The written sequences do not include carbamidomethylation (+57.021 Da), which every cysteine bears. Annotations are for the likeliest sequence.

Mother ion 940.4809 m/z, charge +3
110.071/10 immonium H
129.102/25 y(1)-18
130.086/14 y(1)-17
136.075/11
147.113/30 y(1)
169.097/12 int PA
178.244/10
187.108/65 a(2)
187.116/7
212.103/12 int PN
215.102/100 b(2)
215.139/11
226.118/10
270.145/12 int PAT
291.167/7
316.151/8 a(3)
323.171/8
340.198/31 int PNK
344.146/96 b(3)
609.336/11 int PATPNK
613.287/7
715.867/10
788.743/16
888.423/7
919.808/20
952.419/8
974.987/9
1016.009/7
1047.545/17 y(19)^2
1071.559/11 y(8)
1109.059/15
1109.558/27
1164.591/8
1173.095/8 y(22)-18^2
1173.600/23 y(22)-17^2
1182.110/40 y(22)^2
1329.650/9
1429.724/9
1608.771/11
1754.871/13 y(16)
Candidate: DVEIPATPNKPNGGSTGLHQIQLSW[Dioxidation]K
How sure: very low, 35%
Next best: something else (moderate, 65%)
Neutral mass: 2818.421 Da

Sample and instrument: Taxonomy: Prevotella intermedia ATCC 25611 = DSM 20706. The peptides come from proteins digested with trypsin. MS instrument: Orbitrap Fusion Lumos.